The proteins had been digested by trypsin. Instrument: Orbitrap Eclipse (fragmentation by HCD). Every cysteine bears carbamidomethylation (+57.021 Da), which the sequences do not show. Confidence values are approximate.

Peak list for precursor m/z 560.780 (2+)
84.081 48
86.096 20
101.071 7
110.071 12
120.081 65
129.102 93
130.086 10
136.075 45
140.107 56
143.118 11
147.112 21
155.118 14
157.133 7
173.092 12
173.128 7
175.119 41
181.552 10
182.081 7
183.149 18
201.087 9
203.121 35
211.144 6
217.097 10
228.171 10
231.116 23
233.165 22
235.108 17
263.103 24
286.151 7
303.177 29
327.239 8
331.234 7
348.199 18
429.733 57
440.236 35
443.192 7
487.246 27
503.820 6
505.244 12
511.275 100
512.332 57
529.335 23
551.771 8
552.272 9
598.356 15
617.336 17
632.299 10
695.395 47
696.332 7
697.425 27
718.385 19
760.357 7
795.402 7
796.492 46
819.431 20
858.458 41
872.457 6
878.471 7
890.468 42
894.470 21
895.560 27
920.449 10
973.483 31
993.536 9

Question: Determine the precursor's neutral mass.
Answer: Using (m/z − 1.00728) × 2, the mass is 1119.545 Da.

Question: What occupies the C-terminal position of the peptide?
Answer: Arginine, symbol R.

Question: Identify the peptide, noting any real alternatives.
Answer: FDYK[Propionyl]AHQR, 0.90

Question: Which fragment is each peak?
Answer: [(175.119, "y1 +R"), (303.177, "y2 +Q"), (440.236, "y3 +H"), (511.275, "y4 +A"), (695.395, "y5 +K[Propionyl]"), (348.199, "y5^2"), (858.458, "y6 +Y"), (429.733, "y6^2"), (973.483, "y7 +D"), (487.246, "y7^2"), (263.103, "b2 +FD"), (286.151, "y2-NH3"), (235.108, "a2"), (551.771, "precursor-H2O^2"), (552.272, "precursor-NH3^2"), (101.071, "imm. Q"), (110.071, "imm. H"), (120.081, "imm. F"), (136.075, "imm. Y")]

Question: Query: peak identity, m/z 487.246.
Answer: m/z 487.246 represents y7^2, namely the last 7 residues (DYKAHQR), charge 2+.

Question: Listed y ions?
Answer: y1, y2, y3, y4, y5, y6 and y7.